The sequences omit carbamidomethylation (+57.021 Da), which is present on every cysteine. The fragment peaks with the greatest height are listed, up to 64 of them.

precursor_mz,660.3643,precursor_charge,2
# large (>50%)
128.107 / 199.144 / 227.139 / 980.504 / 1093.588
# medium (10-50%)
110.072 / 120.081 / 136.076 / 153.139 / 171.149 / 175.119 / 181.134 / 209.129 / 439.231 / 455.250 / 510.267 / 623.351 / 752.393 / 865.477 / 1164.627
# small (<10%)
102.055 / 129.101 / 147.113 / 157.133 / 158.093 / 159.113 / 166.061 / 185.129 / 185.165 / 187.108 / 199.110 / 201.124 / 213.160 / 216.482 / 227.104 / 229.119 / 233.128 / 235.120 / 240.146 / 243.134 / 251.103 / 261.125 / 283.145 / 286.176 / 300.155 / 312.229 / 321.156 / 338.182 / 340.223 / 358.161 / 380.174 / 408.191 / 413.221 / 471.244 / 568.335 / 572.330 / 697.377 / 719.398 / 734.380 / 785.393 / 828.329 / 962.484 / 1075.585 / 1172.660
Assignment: [+42.0106]-LALDIEIATYR
P(correct): 45%
Alternatives: [+42.0106]-LALDLEIATYR 45%
Observed mass: 1318.714 Da
Peaks accounted for (top candidate):
102.055	Imm-E
128.107	a1
136.076	Imm-Y
157.133	internal AL-CO
158.093	y1-NH3
175.119	y1
185.129	internal AL
199.144	a2
201.124	internal LD-CO
209.129	b2-H2O
227.139	b2
229.119	internal LD
243.134	internal IE
286.176	internal IAT
300.155	internal ALD
312.229	a3
321.156	y2-NH3
338.182	y2
340.223	b3
358.161	internal DIE
439.231	y3
455.250	b4
471.244	internal LDIE
510.267	y4
568.335	b5
623.351	y5
697.377	b6
734.380	y6-H2O
752.393	y6
865.477	y7
980.504	y8
1075.585	y9-H2O
1093.588	y9
1164.627	y10

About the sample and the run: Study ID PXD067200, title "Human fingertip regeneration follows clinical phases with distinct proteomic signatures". The sample under study is from Homo sapiens. Protein cleavage by trypsin. Acquisition instrument: Q Exactive HF.